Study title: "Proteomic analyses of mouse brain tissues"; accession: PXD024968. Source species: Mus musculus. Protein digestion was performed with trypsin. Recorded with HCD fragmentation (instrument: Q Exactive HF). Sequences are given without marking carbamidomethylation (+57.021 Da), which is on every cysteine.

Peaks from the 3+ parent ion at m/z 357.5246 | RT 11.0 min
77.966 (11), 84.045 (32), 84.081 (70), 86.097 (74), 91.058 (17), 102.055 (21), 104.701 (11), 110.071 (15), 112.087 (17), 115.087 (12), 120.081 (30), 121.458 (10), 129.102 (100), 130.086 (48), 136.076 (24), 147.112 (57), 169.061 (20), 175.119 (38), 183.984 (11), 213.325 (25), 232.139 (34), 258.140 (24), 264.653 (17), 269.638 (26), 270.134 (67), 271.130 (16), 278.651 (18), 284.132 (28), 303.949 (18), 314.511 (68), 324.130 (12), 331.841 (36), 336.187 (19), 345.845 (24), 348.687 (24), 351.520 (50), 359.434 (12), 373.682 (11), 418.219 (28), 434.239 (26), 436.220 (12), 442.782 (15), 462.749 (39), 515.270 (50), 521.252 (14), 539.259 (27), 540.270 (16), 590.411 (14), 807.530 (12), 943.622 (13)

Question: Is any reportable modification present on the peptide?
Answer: No reportable modification.

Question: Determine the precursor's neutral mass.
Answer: First m/z − 1.00728, then × 3: 1069.552 Da.

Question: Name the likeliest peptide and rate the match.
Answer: EGGRRPWGR
ID confidence: 99%

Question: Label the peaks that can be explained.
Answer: Imm-E-18 at 84.045, a1 at 102.055, Imm-R-17 at 112.087, b2-18 at 169.061, y1 at 175.119, y2 at 232.139, y4^2+ at 258.140, b5-17^2+ at 270.134, b5^2+ at 278.651, y8^3+ at 314.511, y5^2+ at 336.187, parent-18^3+ at 351.520, y3 at 418.219, y7-17^2+ at 434.239, y8-17^2+ at 462.749, y4 at 515.270, b5-17 at 539.259